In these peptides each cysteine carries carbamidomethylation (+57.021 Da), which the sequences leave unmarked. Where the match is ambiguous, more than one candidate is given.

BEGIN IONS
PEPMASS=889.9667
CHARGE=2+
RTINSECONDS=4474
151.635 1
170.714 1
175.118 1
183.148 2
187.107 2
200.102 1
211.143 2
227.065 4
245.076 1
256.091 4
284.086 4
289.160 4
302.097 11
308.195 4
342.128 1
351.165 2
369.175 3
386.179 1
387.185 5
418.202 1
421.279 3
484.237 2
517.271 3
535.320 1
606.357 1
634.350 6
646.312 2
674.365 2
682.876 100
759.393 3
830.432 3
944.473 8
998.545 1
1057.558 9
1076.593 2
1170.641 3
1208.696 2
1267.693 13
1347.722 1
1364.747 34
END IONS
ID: EDGLPPILNALEVENR, secure, 99%
Modifications: none; Precursor mass error: -1.2 ppm; Intensity explained: 89%; Bonds covered: 14 of 15; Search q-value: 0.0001; Cleavage: one end was not made by the enzyme; Order taken from the database: E1-D2
Ions assigned: 175.118: y1, 289.160: y2, 418.202: y3, 517.271: y4, 646.312: y5, 759.393: y6, 830.432: y7, 944.473: y8, 1057.558: y9, 1170.641: y10, 1267.693: y11, 634.350: y11++, 1364.747: y12, 682.876: y12++, 245.076: b2, 302.097: b3, 1347.722: y12-NH3, 674.365: y12-NH3++, 227.065: b2-H2O, 284.086: b3-H2O, 183.148: int. LP-CO, 211.143: int. LP, 308.195: int. LPP, 421.279: int. LPPI, 535.320: int. PPILN, 606.357: int. PPILNA

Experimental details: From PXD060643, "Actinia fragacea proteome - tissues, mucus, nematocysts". The sample originates from Actinia fragacea. Protease: trypsin. Instrument: Q Exactive HF; fragmentation: HCD.